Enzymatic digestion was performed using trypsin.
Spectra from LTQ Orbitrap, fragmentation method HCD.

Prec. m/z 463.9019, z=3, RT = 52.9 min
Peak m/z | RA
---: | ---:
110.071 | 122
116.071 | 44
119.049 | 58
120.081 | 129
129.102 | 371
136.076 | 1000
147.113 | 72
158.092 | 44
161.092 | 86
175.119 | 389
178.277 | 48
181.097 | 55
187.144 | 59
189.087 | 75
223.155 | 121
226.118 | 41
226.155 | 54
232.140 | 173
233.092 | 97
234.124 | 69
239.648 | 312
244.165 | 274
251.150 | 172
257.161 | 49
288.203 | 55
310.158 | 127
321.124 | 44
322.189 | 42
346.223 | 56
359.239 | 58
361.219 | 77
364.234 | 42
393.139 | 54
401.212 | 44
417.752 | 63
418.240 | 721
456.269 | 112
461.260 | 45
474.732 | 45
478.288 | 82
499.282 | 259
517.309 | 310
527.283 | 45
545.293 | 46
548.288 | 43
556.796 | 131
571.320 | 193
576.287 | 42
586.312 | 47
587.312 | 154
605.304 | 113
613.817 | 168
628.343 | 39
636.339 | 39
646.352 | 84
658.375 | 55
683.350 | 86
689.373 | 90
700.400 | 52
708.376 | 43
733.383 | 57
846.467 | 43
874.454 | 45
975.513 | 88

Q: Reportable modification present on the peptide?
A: No modifications to list.

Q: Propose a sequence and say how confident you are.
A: YNDYKLDFRR
Match probability: 99%

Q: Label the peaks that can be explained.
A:
| m/z | ion |
|---|---|
| 120.08 | F immonium |
| 136.08 | Y immonium |
| 158.09 | y1-NH3 |
| 175.12 | y1 |
| 239.65 | y3^2 |
| 393.14 | b3 |
| 417.75 | y6^2 |
| 461.26 | y3-NH3 |
| 478.29 | y3 |
| 499.28 | y7^2 |
| 548.29 | y8-NH3^2 |
| 556.80 | y8^2 |
| 576.29 | y4-NH3 |
| 605.30 | y9-NH3^2 |
| 613.82 | y9^2 |
| 689.37 | y5-NH3 |
Probably co-isolated: TSVKELSEVGSVR, charge 3, m/z 464.26; its peaks: b2 189.09, y3 361.22, y4 418.24, y5 517.31, b5 545.29, y6 646.35, b6 658.38, y7 733.38, y8 846.47, b8 874.45, y9 975.51